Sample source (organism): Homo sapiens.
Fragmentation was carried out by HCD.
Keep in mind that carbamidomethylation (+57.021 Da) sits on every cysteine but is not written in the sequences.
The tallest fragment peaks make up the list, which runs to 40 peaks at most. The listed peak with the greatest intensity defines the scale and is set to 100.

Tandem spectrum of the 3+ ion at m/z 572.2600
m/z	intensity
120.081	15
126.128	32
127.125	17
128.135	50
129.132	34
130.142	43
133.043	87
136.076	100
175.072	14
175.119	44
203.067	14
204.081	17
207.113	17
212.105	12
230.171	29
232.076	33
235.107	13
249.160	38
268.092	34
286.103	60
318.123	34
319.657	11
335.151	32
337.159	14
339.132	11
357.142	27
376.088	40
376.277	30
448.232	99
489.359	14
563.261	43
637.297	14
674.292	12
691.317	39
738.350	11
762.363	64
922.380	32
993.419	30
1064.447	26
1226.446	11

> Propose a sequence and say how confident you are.
DSTAYLAACAQDLCR
Est. probability: 0.90

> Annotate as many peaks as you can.
y1 (175.12), y2 (335.15), y3 (448.23), y4 (563.26), y5 (691.32), y6 (762.36), y7 (922.38), y8 (993.42), y9 (1064.45), b2 (203.07), y2-17 (318.12), y5-17 (674.29), y5-18^2 (337.16), b3-18 (286.10), b4-18 (357.14), a2 (175.07), internal AC-28 (204.08), internal AY-28 (207.11), internal AC (232.08), internal AY (235.11), immonium C(cam) (133.04), immonium Y (136.08)

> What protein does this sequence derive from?
Mucin-5B (MUC5B, Q9HC84), residues 279 to 293.